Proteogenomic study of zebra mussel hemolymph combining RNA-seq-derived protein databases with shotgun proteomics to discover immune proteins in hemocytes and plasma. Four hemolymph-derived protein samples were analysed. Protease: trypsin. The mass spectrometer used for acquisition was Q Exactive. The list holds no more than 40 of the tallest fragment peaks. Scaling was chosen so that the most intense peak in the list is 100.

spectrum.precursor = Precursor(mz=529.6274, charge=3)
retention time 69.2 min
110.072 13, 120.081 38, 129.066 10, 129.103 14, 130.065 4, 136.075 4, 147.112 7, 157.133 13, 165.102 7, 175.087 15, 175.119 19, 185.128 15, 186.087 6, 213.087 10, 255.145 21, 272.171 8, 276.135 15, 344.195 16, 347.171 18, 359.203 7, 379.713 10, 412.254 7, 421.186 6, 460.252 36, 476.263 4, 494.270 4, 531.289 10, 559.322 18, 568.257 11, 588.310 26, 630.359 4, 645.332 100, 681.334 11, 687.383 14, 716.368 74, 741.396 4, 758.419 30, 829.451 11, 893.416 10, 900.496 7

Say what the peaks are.
175.119 [y1], 272.171 [y2], 359.203 [y3], 531.289 [y5], 588.310 [y6], 645.332 [y7], 716.368 [y8], 829.451 [y9], 900.496 [y10], 276.135 [b2], 347.171 [b3], 460.252 [b4], 559.322 [b5], 687.383 [b6], 758.419 [b7], 255.145 [y2-NH3], 741.396 [b7-NH3], 129.066 [int(AG)], 157.133 [int(AL-CO)], 185.128 [int(AL)], 186.087 [int(AGG)], 412.254 [int(QALV)], 120.081 [immonium F]

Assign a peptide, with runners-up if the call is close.
FQALVQALAGGATSPR
Confidence: 99%

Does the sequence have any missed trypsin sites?
The peptide contains none.

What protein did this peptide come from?
DRBM domain-containing protein (DPMN_146025, A0A9D4J1Q6), residues 500 to 515 (other genes whose proteins hold it: 3).

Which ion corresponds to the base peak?
m/z: 645.332 | Ion: y7 | Description: the last 7 residues (GGATSPR), charge 1+

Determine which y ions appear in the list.
y1, y2, y3, y5, y6, y7, y8, y9 and y10.